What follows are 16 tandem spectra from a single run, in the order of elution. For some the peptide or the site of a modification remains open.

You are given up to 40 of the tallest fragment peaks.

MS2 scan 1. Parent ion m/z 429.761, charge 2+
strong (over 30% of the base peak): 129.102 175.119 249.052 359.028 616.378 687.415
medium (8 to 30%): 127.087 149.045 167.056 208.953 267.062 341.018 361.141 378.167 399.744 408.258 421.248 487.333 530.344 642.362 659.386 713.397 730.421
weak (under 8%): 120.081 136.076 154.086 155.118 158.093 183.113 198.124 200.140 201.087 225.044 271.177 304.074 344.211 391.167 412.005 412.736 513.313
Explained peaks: 158.09 = y1-NH3; 175.12 = y1; 183.11 = b2-NH3; 200.14 = b2; 421.25 = p-NH3^2; 530.34 = y4; 642.36 = y5-NH3; 659.39 = y5; 713.40 = y6-NH3; 730.42 = y6
Leading candidate: KAEALK(carb)R, probability 85%
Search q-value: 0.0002; Precursor neutral mass: 857.507 Da

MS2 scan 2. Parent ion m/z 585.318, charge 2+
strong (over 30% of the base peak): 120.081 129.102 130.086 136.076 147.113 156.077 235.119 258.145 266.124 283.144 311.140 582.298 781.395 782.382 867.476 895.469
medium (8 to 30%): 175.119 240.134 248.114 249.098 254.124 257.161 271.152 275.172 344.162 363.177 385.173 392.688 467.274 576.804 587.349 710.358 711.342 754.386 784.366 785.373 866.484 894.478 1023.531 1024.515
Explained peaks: 129.10 = y1-H2O; 130.09 = y1-NH3; 147.11 = y1; 254.12 = b2-NH3; 257.16 = y2-H2O; 258.15 = y2-NH3; 271.15 = b2; 275.17 = y2; 283.14 = b5-NH3^2; 467.27 = b4; 576.80 = p-NH3^2; 582.30 = b5; 711.34 = b6; 754.39 = a7; 782.38 = b7; 867.48 = a8; 895.47 = b8; 1023.53 = b9
Leading candidate: NRPVN(deam)EALQK, probability 98%
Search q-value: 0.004; Precursor neutral mass: 1168.621 Da

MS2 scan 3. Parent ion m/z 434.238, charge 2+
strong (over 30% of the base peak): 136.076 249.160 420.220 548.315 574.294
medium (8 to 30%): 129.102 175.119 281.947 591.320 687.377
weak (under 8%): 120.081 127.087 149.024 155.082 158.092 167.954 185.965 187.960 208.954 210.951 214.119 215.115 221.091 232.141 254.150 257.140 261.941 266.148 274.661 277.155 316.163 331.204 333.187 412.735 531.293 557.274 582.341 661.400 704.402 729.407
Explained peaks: 136.08 = Imm-Y; 158.09 = y1-NH3; 175.12 = y1; 215.12 = y2-NH3; 232.14 = y2; 266.15 = y5-NH3^2; 274.66 = y5^2; 316.16 = y3-NH3; 331.20 = y6^2; 333.19 = y3; 420.22 = y4; 531.29 = y5-NH3; 548.32 = y5; 661.40 = y6
Leading candidate: (carb)-YLKSTGR, probability 50% / YLK(carb)STGR, probability 35%
Localization is not certain.
Precursor neutral mass: 866.461 Da

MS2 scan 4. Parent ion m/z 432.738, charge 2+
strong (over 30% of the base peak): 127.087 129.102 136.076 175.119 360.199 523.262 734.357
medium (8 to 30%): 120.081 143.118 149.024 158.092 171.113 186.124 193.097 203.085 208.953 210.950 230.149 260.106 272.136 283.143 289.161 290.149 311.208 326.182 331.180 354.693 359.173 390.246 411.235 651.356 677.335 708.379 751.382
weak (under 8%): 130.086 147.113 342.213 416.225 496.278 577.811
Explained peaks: nothing assigned
Leading candidate: no reliable match
Precursor neutral mass: 863.461 Da

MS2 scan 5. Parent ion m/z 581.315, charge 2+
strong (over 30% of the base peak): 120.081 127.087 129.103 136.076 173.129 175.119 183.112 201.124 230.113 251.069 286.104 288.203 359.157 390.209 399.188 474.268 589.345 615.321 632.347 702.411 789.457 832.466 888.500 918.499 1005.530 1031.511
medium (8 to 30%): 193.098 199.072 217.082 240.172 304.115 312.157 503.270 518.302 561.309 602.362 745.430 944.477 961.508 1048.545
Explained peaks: 173.13 = a2; 175.12 = y1; 183.11 = b2-H2O; 199.07 = SE-H2O internal; 201.12 = b2; 217.08 = SE internal; 286.10 = SES-H2O internal; 304.12 = SES internal; 312.16 = b3-H2O; 390.21 = y3; 399.19 = b4-H2O; 561.31 = y4; 615.32 = y5-NH3; 632.35 = y5; 745.43 = y6; 832.47 = y7; 944.48 = y8-NH3; 961.51 = y8; 1031.51 = y9-NH3; 1048.55 = y9
Leading candidate: ISESIAK(carb)TNR, probability 90%
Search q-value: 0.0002; Precursor neutral mass: 1160.615 Da

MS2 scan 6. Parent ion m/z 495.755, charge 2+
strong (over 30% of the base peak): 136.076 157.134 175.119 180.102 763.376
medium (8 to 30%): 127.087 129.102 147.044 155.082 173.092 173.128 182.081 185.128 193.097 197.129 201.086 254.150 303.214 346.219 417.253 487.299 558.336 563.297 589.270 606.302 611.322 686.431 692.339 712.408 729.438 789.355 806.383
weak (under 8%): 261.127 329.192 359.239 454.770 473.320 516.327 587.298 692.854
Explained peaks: 157.13 = a2; 175.12 = y1; 185.13 = b2; 329.19 = y2-NH3; 346.22 = y2; 589.27 = y4-NH3; 606.30 = y4; 789.36 = y6-NH3; 806.38 = y6
Leading candidate: AIAEMEK(carb)R, probability 80%
Precursor neutral mass: 989.495 Da

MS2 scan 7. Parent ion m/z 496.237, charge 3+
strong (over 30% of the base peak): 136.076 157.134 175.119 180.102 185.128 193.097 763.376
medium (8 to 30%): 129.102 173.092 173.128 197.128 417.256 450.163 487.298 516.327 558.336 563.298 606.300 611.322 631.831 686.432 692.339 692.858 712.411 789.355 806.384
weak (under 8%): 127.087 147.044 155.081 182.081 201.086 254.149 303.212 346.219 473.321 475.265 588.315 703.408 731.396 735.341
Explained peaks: 136.08 = Imm-Y; 175.12 = y1; 346.22 = y2; 417.26 = y3; 450.16 = b4; 516.33 = y4
Leading candidate: M(ox)SNTYQTEVAK(carb)R, probability 40%
Precursor neutral mass: 1485.689 Da

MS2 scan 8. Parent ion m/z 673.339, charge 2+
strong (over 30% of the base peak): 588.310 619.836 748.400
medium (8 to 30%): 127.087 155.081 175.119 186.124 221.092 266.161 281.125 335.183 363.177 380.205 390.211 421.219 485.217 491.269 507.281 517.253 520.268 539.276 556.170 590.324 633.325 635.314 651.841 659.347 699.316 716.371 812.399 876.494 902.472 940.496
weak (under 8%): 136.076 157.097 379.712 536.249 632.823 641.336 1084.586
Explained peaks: 127.09 = a2; 136.08 = Imm-Y; 155.08 = b2; 175.12 = y1; 335.18 = a4; 363.18 = b4; 380.21 = AHK(carb) internal; 421.22 = y3-CH4SO; 485.22 = y3; 517.25 = b5-NH3; 536.25 = y4-CH4SO; 635.31 = y5-CH4SO; 641.34 = p-CH4SO^2; 699.32 = y5; 748.40 = y6-CH4SO; 812.40 = y6
Leading candidate: GPAHK(carb)IVDYM(ox)R, probability 50% / (carb)-GPAHKIVDYM(ox)R, probability 20%
Localization is not certain.
Precursor neutral mass: 1344.663 Da

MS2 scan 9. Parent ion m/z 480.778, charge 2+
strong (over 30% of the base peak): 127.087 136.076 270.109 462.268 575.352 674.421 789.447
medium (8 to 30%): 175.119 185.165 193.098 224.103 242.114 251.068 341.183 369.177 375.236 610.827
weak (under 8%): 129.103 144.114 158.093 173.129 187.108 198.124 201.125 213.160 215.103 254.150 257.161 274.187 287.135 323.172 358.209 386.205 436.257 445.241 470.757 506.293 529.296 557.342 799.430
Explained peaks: 144.11 = a1; 158.09 = y1-NH3; 173.13 = IS-CO internal; 175.12 = y1; 185.17 = VI-CO internal; 187.11 = DV-CO internal; 201.13 = IS internal; 213.16 = VI internal; 215.10 = DV internal; 257.16 = y2-NH3; 270.11 = b2-NH3; 274.19 = y2; 287.14 = b2; 358.21 = a3; 369.18 = b3-NH3; 375.24 = y3; 386.21 = b3; 445.24 = y4-NH3; 462.27 = y4; 557.34 = y5-H2O; 575.35 = y5; 674.42 = y6; 789.45 = y7
Leading candidate: K(carb)DVISTVR, probability 75% / (carb)-KDVISTVR, probability 15%
Localization is not certain.
Precursor neutral mass: 959.541 Da

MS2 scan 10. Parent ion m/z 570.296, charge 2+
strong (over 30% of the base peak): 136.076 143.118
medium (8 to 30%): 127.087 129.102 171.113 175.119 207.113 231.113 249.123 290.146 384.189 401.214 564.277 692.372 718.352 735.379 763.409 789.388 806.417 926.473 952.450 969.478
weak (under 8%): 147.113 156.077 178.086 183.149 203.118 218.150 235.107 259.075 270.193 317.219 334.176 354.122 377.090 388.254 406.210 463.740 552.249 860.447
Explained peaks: 136.08 = Imm-Y; 143.12 = a2; 171.11 = b2; 175.12 = y1; 207.11 = YA-CO internal; 235.11 = YA internal; 334.18 = b3; 384.19 = y3-NH3; 401.21 = y3; 406.21 = YAK(carb) internal; 564.28 = y4; 718.35 = y5-NH3; 735.38 = y5; 789.39 = y6-NH3; 806.42 = y6; 952.45 = y7-NH3; 969.48 = y7
Leading candidate: AVYAK(carb)YPER, probability 90%
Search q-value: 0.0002; Precursor neutral mass: 1138.577 Da

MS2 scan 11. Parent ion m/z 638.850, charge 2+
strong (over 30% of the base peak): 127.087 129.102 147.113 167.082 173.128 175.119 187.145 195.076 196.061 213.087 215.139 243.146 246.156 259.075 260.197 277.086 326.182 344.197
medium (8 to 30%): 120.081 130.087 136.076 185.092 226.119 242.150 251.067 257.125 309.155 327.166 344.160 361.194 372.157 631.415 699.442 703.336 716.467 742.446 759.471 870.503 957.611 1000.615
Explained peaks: 129.10 = y1-H2O; 130.09 = y1-NH3; 147.11 = y1; 213.09 = b2-CH4SO; 259.08 = b2-H2O; 260.20 = y2; 277.09 = b2; 372.16 = b3-H2O; 631.42 = y5; 742.45 = y6-NH3; 759.47 = y6; 870.50 = y7-NH3; 1000.62 = y8
Leading candidate: EM(ox)LQQSK(carb)ILK, probability 90%
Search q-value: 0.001; Precursor neutral mass: 1275.685 Da

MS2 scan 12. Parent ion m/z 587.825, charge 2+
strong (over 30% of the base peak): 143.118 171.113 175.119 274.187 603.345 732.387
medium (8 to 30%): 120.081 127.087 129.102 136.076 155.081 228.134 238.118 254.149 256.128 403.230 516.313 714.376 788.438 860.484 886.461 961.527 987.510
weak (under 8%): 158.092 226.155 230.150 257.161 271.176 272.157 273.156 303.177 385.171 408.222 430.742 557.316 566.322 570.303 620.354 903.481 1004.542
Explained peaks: 143.12 = a2; 158.09 = y1-NH3; 171.11 = b2; 175.12 = y1; 254.15 = b3-H2O; 257.16 = y2-NH3; 272.16 = b3; 273.16 = TK(carb) internal; 274.19 = y2; 403.23 = y3; 516.31 = y4; 603.35 = y5; 714.38 = y6-H2O; 732.39 = y6; 886.46 = y7-NH3; 903.48 = y7; 987.51 = y8-NH3; 1004.54 = y8
Leading candidate: GLTK(carb)ESIEVR, probability 90%
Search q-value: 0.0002; Precursor neutral mass: 1173.635 Da

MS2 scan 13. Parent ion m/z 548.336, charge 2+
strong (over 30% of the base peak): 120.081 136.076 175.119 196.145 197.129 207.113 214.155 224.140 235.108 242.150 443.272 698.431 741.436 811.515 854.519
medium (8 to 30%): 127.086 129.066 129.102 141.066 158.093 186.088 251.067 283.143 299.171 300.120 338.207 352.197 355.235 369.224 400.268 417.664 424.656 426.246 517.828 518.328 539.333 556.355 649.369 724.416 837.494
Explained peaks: 158.09 = y1-NH3; 175.12 = y1; 186.09 = GQ internal; 214.16 = a2; 224.14 = b2-H2O; 242.15 = b2; 299.17 = IGQ internal; 338.21 = b3-NH3; 355.24 = b3; 426.25 = y3-NH3; 443.27 = y3; 539.33 = p-H2O^2; 556.36 = y4; 724.42 = y6-NH3; 741.44 = y6; 837.49 = y7-NH3; 854.52 = y7
Leading candidate: QLIGQLPK(carb)R, probability 90%
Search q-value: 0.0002; Precursor neutral mass: 1094.657 Da

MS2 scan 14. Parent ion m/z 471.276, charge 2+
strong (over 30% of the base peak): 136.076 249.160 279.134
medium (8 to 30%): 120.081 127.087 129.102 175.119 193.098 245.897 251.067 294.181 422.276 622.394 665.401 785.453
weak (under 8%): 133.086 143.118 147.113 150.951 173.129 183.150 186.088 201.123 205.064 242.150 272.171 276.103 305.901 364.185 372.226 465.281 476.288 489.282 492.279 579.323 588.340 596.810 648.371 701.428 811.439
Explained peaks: 120.08 = Imm-F; 129.10 = a1; 136.08 = Imm-Y; 147.11 = y1; 173.13 = SI-CO internal; 201.12 = SI internal; 294.18 = y2; 364.19 = YSI internal; 422.28 = y3; 476.29 = SIKF internal; 492.28 = YSIK internal; 622.39 = y5; 648.37 = b5; 785.45 = y6
Leading candidate: (carb)-IYSIKFK, probability 40% / IYSIK(carb)FK, probability 30%
Localization is not certain.
Precursor neutral mass: 940.537 Da

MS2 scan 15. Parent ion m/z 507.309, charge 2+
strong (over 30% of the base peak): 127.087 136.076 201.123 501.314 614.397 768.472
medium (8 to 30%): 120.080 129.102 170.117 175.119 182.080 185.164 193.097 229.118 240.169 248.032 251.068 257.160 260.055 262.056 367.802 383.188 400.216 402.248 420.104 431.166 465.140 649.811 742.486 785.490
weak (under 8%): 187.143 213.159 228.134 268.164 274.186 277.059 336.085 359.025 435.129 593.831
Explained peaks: 175.12 = y1; 185.16 = LV-CO internal; 201.12 = a2; 213.16 = LV internal; 228.13 = VQ internal; 229.12 = b2; 257.16 = b4^2; 274.19 = y2; 383.19 = b3-NH3; 400.22 = b3; 402.25 = y3; 501.31 = y4; 614.40 = y5; 768.47 = y6-NH3; 785.49 = y6
Leading candidate: DLK(carb)LVQVR, probability 90%
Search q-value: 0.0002; Precursor neutral mass: 1012.603 Da

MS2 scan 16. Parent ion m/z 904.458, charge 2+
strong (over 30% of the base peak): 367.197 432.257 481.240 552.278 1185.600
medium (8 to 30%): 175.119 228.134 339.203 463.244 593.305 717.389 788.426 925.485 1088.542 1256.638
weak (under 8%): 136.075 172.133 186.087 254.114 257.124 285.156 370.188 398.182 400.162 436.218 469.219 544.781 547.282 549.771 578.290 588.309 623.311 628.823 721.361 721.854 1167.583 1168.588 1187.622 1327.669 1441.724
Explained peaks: 136.08 = Imm-Y; 175.12 = y1; 186.09 = NA internal; 228.13 = IN internal; 254.11 = b3; 257.12 = NAA internal; 285.16 = GIN internal; 339.20 = a4; 367.20 = b4; 398.18 = PYH internal; 432.26 = y4; 463.24 = y9^2; 469.22 = APYH internal; 481.24 = b5; 544.78 = y10^2; 547.28 = y5; 552.28 = b6; 593.31 = y11^2; 623.31 = b7; 628.82 = y12^2; 717.39 = y7; 721.36 = y14^2; 788.43 = y8; 925.49 = y9; 1088.54 = y10; 1167.58 = y11-H2O; 1168.59 = y11-H2O M+1; 1185.60 = y11; 1256.64 = y12; 1327.67 = y13; 1441.72 = y14
Leading candidate: VN(-nh3)GINAAPYHAGLDSAVR, probability 70%
Precursor neutral mass: 1806.901 Da

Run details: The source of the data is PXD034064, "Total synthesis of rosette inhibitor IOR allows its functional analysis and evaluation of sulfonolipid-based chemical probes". The proteins were cleaved with trypsin.